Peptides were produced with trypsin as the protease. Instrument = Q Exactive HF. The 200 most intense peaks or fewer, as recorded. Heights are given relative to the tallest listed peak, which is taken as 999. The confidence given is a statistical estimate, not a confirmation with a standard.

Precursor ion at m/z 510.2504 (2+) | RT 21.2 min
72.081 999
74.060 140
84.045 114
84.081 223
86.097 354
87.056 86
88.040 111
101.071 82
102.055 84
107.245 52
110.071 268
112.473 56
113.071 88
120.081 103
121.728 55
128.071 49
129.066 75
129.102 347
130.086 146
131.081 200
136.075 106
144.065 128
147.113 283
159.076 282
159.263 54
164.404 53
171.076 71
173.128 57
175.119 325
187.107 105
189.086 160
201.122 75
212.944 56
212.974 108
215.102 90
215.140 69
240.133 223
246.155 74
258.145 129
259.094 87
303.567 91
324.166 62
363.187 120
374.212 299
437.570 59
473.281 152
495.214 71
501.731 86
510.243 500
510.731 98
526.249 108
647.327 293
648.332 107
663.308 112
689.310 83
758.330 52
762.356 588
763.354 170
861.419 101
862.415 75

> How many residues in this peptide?
It has 9 residues.

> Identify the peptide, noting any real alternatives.
GTVDC(+71.04)VQAR (99%)

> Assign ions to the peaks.
* 72.081 = imm V
* 762.356 = y6+
* 175.119 = y1+
* 374.212 = y3+
* 647.327 = y5+
* 159.076 = b2+
* 240.133 = b3-H2O+
* 131.081 = a2+
* 763.354 = y6+ iso1
* 473.281 = y4+
* 74.060 = imm T
* 258.145 = b3+
* 84.045 = imm Q-NH3
* 88.040 = imm D
* 648.332 = y5+ iso1
* 187.107 = VD-CO internal
* 861.419 = y7+
* 215.102 = VD internal
* 501.731 = parent-NH3++
* 101.071 = imm Q
* 862.415 = y7+ iso1
* 201.122 = TV internal
* 246.155 = y2+
* 324.166 = y5++
* 173.128 = TV-CO internal

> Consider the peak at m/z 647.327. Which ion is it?
The signal at m/z 647.327 corresponds to y5+, namely the last 5 residues (CVQAR), charge 1+.

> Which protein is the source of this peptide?
Programmed cell death protein 4 (PDCD4, A4IFD1), residues 284 to 292.

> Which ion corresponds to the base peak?
m/z 72.081 represents imm V, namely the immonium ion of valine.